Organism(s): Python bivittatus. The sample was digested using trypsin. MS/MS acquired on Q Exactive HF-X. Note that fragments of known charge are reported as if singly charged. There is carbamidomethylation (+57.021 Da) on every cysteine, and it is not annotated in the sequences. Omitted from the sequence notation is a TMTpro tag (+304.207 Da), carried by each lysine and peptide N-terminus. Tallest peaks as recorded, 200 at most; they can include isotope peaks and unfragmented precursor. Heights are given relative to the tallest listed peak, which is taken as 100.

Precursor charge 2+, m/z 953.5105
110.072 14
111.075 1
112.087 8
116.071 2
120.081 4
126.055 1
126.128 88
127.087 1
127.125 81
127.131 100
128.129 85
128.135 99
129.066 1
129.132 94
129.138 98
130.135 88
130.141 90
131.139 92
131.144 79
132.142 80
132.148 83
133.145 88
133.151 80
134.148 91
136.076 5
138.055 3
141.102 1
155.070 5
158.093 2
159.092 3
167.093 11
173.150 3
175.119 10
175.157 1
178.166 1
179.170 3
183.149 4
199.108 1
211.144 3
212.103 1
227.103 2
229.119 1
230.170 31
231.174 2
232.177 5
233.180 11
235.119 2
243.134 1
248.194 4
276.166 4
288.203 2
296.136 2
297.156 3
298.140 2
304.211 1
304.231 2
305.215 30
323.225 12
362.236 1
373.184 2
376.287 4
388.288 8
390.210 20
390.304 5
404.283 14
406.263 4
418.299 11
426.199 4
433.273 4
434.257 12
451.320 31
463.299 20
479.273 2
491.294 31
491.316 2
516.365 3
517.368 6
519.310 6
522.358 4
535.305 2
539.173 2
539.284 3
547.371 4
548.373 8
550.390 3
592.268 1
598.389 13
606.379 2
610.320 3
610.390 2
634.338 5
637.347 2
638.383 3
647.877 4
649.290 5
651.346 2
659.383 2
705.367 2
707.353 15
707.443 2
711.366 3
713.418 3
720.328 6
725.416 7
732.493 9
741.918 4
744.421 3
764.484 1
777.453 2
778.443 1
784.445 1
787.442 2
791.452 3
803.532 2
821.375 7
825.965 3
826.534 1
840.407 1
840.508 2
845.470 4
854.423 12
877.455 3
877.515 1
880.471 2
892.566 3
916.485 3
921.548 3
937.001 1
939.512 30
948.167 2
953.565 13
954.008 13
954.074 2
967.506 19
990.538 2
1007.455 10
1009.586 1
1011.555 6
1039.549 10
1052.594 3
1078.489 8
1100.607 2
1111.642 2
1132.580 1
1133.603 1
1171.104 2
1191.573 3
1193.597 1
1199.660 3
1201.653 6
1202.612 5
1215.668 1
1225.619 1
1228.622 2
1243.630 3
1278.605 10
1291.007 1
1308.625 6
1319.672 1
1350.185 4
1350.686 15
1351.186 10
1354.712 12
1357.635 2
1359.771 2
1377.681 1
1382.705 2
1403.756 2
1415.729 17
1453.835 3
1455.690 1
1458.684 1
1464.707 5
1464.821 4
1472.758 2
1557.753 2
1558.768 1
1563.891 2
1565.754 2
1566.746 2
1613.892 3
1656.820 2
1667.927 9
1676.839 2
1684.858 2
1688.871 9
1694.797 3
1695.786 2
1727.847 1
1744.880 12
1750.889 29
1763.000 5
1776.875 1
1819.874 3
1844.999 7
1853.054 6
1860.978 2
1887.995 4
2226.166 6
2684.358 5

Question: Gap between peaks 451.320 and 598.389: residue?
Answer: The interval measures 147.069 and matches phenylalanine (F), residue mass 147.068.

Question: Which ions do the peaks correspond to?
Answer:
| m/z | ion |
|---|---|
| 127.131 | tag reporter |
| 128.135 | tag reporter |
| 129.138 | tag reporter |
| 129.132 | tag reporter |
| 131.139 | tag reporter |
| 134.148 | tag reporter |
| 130.141 | tag reporter |
| 126.128 | tag reporter |
| 133.145 | tag reporter |
| 130.135 | tag reporter |
| 128.129 | tag reporter |
| 132.148 | tag reporter |
| 127.125 | tag reporter |
| 132.142 | tag reporter |
| 133.151 | tag reporter |
| 131.144 | tag reporter |
| 451.320 | y1 |
| 939.512 | y5 |
| 305.215 | whole tag |
| 967.506 | b6 |
| 707.353 | b4 |
| 598.389 | y2 |
| 854.423 | b5 |
| 434.257 | b1 |
| 1308.625 | b9 |
| 406.263 | a1 |
| 120.081 | imm F |
| 713.418 | y3 |
| 1052.594 | y6 |
| 1199.660 | y7 |
| 535.305 | b2 |
| 1472.758 | y10 |
| 1193.597 | b8 |
| 1455.690 | b10 |

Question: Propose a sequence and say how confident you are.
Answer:
  ETGDFLPEDFK: 99%

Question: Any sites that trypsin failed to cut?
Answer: No missed sites.